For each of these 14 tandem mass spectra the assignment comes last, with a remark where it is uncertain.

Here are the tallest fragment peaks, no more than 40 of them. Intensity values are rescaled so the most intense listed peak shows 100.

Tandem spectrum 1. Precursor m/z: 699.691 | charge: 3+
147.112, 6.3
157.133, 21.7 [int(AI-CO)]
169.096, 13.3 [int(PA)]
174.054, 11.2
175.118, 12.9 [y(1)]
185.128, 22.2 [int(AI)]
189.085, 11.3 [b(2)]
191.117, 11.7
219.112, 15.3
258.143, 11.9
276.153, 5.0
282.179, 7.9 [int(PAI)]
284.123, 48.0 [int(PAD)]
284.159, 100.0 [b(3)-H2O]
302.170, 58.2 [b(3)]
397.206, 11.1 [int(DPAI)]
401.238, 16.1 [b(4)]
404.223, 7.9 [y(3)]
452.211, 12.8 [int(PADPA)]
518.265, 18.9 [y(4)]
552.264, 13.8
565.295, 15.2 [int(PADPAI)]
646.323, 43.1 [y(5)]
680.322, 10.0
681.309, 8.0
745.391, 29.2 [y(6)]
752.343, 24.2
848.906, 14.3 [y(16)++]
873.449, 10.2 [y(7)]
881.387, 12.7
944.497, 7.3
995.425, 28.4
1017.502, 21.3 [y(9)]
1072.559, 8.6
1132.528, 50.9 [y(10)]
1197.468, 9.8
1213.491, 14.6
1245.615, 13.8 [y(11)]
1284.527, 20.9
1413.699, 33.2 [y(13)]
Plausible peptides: {"STIVPADPAIDGSQVQNTQR": "99%"}

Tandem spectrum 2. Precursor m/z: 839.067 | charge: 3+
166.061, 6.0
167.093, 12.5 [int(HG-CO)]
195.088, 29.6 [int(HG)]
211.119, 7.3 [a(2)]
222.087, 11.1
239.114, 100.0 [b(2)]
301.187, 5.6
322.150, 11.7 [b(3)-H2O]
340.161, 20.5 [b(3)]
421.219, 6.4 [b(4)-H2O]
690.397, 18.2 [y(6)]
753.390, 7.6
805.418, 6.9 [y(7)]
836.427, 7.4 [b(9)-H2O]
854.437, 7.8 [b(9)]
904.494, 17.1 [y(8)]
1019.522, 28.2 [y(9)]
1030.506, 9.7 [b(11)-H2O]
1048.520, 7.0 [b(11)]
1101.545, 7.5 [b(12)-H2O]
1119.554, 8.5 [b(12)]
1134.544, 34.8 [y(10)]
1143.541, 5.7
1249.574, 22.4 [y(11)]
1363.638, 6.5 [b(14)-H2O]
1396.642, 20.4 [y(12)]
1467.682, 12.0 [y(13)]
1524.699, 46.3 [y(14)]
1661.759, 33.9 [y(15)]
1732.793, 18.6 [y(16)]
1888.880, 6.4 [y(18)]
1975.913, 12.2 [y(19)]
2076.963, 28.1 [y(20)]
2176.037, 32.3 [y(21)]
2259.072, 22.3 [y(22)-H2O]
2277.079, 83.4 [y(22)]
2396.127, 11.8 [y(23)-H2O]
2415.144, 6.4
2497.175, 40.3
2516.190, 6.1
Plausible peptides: {"THTVTSGVAHGAFDN(+0.98)DVDALMSLR": "99%"}

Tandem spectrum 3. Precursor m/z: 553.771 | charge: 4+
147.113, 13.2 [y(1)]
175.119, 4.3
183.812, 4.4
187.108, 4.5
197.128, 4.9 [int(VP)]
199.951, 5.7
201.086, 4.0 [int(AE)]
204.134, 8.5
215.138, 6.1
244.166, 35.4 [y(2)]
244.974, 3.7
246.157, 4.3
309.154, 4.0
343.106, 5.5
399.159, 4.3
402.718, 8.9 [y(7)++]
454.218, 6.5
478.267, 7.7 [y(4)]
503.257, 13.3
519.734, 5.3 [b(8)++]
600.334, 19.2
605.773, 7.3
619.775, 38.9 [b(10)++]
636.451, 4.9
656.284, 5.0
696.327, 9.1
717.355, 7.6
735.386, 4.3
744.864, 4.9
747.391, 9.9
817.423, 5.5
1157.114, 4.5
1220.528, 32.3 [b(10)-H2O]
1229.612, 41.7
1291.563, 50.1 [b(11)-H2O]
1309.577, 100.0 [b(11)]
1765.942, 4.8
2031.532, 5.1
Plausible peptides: {"ESDELRH(+57.02)NAEAVPTQYAPK": "20%", "(+57.02)-ESDELRHNAEAVPTQYAPK": "5%"}

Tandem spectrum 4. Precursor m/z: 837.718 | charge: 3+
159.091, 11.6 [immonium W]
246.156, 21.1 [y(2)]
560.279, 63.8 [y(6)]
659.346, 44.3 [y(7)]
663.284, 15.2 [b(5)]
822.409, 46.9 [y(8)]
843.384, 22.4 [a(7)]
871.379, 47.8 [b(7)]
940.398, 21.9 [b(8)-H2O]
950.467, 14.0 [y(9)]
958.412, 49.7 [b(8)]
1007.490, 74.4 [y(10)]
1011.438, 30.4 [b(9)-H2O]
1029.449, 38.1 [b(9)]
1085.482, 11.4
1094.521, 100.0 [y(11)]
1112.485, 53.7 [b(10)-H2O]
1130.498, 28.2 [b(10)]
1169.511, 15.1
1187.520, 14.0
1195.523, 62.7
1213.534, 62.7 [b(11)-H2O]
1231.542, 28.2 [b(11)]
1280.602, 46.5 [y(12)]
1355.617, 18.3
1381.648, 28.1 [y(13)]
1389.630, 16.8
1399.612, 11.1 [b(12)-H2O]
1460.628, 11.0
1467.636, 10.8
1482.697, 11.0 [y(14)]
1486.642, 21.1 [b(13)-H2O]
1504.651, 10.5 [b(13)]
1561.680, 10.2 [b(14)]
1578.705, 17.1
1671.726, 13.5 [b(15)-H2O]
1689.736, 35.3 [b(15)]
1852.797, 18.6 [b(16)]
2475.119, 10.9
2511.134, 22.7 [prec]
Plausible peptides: {"N(+0.98)NYRNAHSATTWSGQYVGGAEAR": "65%", "NNYR(+0.98)NAHSATTWSGQYVGGAEAR": "15%", "NNYRN(+0.98)AHSATTWSGQYVGGAEAR": "5%"}

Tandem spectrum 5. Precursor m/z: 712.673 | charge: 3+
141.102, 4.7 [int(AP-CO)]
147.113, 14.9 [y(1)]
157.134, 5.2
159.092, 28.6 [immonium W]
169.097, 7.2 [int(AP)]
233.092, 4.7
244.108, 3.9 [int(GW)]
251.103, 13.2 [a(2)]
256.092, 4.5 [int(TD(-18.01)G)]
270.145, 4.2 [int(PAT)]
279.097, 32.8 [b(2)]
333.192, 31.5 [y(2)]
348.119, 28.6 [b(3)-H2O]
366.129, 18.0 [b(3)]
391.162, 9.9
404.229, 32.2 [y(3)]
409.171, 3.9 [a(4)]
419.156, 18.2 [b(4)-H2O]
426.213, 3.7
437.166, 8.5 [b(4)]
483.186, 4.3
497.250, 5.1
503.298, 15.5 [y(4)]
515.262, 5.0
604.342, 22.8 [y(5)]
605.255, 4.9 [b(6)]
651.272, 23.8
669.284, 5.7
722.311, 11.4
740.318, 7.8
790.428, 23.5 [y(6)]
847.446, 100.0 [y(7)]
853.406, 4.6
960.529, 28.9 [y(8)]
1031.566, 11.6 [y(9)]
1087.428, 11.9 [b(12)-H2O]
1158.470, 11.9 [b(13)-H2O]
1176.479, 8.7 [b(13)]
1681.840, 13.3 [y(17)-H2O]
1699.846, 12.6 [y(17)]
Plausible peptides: {"YDSAPATD(-18.01)GSGTALGWTVAWK": "40%", "YDSAPATDGSGT(-18.01)ALGWTVAWK": "15%", "YDSAPATDGS(-18.01)GTALGWTVAWK": "15%", "YDSAPAT(-18.01)DGSGTALGWTVAWK": "15%"}

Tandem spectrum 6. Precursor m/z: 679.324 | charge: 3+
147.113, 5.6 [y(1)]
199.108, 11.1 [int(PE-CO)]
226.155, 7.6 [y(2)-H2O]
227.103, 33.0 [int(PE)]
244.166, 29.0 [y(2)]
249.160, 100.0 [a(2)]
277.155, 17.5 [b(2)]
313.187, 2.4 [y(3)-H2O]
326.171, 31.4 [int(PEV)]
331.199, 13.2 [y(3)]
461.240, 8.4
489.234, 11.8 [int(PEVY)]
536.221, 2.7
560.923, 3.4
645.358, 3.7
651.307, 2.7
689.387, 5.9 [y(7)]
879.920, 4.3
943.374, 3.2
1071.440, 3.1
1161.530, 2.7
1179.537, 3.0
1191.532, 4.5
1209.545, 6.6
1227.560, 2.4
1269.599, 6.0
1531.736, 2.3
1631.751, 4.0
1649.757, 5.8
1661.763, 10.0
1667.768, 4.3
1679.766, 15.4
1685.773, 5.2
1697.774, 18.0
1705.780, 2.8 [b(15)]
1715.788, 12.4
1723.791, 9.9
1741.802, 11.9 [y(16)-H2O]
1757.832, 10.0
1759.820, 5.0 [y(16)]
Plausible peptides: {"YLPEVYPEGFQGTSLSPK with an aluminium ion in place of three protons (+23.958 Da); the site is not settled": "40%"}

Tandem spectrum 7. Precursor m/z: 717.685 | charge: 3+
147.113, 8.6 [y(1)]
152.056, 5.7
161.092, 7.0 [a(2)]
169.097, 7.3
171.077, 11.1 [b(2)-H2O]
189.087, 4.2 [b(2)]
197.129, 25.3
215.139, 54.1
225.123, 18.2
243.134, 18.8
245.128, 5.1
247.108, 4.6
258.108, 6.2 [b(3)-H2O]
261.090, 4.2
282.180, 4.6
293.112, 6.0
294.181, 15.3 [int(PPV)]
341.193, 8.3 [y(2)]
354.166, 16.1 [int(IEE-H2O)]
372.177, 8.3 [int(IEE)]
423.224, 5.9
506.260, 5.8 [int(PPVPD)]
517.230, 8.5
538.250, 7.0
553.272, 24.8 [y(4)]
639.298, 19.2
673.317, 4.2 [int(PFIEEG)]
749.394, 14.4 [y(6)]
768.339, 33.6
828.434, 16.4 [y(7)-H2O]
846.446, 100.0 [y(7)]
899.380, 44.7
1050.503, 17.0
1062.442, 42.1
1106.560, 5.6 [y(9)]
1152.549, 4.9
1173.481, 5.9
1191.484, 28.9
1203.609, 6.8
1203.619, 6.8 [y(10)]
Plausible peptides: {"TSSPFIEEGPPYPPVPDH(+57.02)K": "40%"}

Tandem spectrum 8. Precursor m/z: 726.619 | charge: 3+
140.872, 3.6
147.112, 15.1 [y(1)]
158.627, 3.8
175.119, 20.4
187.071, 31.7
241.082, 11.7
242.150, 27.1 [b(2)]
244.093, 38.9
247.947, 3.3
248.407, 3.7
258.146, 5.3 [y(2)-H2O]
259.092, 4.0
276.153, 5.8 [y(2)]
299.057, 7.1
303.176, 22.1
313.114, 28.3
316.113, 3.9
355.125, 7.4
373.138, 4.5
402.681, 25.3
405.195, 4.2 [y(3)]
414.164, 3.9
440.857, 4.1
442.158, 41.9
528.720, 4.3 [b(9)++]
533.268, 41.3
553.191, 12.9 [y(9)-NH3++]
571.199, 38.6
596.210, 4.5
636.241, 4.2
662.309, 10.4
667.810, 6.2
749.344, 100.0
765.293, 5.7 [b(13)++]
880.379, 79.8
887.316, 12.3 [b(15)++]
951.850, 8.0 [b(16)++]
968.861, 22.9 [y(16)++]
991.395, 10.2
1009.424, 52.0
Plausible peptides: {"LQLAQPDHDNEDDEDEEK with a calcium ion in place of two protons (+37.947 Da) (unlocalised)": "40%"}

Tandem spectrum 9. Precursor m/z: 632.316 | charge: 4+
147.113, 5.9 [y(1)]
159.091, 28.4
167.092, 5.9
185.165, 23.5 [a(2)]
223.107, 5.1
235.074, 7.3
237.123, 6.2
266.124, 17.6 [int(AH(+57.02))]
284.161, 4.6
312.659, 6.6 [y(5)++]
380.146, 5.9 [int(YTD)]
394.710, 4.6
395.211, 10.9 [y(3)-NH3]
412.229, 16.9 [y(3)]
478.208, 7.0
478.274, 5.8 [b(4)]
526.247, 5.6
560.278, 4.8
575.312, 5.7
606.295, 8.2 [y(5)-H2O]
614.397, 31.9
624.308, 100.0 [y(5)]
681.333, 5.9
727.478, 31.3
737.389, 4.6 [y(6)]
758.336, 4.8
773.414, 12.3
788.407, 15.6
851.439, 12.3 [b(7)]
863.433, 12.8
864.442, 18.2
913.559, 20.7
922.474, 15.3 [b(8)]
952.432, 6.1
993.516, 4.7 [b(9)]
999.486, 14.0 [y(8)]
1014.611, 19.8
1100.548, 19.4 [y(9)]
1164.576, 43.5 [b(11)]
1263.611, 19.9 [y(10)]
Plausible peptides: {"VLAH(+57.02)PEFAAGNVYTDFIPDHQK": "50%", "(+57.02)-VLAHPEFAAGNVYTDFIPDHQK": "20%"}

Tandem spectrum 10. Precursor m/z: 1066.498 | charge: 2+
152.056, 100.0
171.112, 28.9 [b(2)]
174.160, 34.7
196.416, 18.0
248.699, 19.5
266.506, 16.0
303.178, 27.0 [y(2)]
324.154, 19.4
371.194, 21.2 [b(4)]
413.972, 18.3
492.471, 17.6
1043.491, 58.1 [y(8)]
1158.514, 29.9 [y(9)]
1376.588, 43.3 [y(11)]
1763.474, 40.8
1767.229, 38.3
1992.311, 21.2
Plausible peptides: {"AVAEIAAESMN(+0.98)GYLMFEQR with an M+1 precursor": "65%"}

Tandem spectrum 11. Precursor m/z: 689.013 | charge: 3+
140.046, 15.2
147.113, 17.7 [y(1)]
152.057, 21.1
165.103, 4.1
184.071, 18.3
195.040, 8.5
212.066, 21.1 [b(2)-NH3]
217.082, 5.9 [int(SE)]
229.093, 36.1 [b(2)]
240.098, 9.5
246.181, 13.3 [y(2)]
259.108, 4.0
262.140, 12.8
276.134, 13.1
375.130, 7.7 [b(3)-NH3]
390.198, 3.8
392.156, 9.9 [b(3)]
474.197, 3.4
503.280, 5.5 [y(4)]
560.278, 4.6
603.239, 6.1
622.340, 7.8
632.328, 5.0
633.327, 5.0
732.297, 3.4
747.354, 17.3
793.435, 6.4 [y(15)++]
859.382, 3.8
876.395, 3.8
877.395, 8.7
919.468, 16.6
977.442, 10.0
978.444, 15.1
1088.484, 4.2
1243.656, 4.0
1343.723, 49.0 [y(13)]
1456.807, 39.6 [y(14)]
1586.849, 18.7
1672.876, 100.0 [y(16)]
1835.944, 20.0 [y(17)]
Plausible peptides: {"NNYSEITASGLRPTGQEVK with an M+1 precursor": "30%", "NNYSEITASGLRPTGQ(+0.98)EVK": "5%"}

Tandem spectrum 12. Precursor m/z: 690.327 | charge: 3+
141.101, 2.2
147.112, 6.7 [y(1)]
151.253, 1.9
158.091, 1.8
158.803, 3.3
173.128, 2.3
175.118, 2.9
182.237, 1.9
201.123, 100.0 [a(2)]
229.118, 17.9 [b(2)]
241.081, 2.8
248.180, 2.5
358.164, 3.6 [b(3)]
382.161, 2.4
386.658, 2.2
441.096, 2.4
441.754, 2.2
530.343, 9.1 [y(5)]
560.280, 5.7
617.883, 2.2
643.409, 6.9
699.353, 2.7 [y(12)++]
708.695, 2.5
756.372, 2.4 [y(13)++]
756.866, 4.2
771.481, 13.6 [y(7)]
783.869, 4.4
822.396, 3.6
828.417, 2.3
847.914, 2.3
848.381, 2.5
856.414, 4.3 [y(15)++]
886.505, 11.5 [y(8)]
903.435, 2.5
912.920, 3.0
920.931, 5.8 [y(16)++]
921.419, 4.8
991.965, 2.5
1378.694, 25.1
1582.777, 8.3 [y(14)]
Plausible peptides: {"DLEEANMNHEN(+0.98)QLGGLRK": "95%"}

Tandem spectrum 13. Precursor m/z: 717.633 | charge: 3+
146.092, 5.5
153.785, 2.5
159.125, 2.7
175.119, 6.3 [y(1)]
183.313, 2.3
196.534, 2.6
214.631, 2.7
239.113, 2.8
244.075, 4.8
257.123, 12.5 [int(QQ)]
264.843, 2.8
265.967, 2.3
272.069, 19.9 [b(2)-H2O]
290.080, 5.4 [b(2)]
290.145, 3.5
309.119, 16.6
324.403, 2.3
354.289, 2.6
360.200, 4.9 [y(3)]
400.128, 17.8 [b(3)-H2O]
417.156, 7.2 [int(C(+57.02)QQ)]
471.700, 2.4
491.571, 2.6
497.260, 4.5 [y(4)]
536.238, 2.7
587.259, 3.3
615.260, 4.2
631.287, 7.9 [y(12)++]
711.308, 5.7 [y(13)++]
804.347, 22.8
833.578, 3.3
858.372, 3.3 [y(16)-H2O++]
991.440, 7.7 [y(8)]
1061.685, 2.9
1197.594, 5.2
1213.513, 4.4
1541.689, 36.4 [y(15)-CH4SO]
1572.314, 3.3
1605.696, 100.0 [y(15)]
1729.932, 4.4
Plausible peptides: {"EC(+57.02)QQPSC(+57.02)GGGVFM(+15.99)AQ(+0.98)HANR": "85%"}

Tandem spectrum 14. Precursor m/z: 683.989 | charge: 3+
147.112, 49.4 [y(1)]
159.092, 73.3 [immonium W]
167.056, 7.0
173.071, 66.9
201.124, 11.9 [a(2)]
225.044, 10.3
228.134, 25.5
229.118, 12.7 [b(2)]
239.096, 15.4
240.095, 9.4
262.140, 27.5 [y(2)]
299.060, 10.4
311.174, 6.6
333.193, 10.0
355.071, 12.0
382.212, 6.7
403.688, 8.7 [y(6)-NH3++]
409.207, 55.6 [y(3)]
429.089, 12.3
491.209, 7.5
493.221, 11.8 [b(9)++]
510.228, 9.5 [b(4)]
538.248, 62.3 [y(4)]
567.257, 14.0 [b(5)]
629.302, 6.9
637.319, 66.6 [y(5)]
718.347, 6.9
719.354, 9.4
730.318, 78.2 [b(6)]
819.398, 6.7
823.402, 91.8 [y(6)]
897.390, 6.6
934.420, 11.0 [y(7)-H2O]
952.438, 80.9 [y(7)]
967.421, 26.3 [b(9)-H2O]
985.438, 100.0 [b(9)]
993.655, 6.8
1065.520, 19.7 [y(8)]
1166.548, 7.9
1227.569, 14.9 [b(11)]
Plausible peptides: {"DLSH(+57.02)GYPSAIEWVEFDK": "70%"}

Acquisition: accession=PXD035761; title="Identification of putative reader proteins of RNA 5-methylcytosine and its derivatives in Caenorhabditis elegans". The sample comes from Caenorhabditis elegans. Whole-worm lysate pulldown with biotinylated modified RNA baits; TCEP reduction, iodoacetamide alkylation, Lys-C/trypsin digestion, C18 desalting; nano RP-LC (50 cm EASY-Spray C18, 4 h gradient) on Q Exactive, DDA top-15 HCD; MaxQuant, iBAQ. Protein cleavage by trypsin. Instrument used: Q Exactive. Peaks come from MaxQuant's processed lists, in which most multiply charged fragments are given as 1+.